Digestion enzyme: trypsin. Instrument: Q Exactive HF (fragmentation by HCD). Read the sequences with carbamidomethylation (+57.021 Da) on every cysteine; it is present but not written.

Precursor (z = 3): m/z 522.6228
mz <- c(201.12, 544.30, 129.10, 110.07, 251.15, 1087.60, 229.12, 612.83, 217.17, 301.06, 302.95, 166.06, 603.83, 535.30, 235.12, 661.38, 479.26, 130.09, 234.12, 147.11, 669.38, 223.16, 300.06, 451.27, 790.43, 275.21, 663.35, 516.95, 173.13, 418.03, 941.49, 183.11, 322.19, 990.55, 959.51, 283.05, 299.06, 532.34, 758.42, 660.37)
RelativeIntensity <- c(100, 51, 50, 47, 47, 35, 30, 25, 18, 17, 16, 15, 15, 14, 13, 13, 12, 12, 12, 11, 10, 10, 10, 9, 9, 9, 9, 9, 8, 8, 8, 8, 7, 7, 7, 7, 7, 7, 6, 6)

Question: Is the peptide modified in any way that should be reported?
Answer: No, none to report.

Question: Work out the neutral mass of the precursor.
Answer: The value is 1564.847 Da, the product of (m/z − 1.00728) and 3.

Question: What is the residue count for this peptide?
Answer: 13 amino acid residues.

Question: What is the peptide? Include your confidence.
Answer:
1) DLLHPSLEEEKKK, probability 99%

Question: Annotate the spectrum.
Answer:
110.07 → imm. H
129.10 → y1-H2O
130.09 → y1-NH3
147.11 → y1
201.12 → a2
223.16 → int(LH-CO)
229.12 → b2
235.12 → int(HP)
251.15 → int(LH)
275.21 → y2
322.19 → y5-H2O++
451.27 → a4
479.26 → b4
516.95 → parent-NH3+++
532.34 → y4
535.30 → y9-H2O++
544.30 → y9++
603.83 → y10-H2O++
612.83 → y10++
660.37 → y11-H2O++
661.38 → y5
663.35 → b6
669.38 → y11++
758.42 → b7-H2O
790.43 → y6
990.55 → y8
1087.60 → y9

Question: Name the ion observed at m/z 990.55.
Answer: m/z 990.55 is assigned as y8, that is, the last 8 residues (SLEEEKKK), charge 1+.